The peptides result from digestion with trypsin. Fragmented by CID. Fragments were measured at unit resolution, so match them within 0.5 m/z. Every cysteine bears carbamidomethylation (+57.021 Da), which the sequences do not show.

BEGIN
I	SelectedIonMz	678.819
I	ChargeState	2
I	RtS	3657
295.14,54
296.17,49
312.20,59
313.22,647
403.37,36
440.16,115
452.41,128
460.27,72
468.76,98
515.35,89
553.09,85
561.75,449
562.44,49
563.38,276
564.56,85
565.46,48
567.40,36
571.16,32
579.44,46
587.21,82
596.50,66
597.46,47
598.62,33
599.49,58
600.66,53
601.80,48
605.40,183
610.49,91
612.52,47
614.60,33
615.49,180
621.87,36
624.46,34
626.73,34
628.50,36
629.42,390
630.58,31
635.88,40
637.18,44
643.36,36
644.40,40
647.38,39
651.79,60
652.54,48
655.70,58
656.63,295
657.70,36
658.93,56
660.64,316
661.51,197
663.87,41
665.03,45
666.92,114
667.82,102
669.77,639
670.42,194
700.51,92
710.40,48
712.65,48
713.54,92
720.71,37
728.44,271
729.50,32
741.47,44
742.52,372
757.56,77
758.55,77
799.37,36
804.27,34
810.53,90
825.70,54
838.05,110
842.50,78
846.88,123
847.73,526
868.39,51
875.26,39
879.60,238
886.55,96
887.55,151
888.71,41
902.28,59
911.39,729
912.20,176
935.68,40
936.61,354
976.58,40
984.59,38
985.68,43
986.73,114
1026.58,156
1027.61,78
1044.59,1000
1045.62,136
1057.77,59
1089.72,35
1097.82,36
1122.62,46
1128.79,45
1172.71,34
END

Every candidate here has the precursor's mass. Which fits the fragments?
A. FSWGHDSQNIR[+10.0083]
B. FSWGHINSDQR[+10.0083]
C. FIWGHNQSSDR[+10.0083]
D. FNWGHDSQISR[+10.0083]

The answer is FSWGHINSDQR[+10.0083], option B.

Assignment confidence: secure, 99%
Annotation: y2 313.22; y4 515.35; y5 629.42; y6 742.52; y7 879.60; y8 936.61; y8++ 468.76; y9 1122.62; y9++ 561.75; y10++ 605.40; b5 615.49; b6 728.44; b7 842.50; b9 1044.59; b10 1172.71; b3-H2O 403.37; b6-H2O 710.40; b9-H2O 1026.58; a6 700.51; precursor-H2O++ 669.77; y5 13C 630.58; b6 13C 729.50; b9 13C 1045.62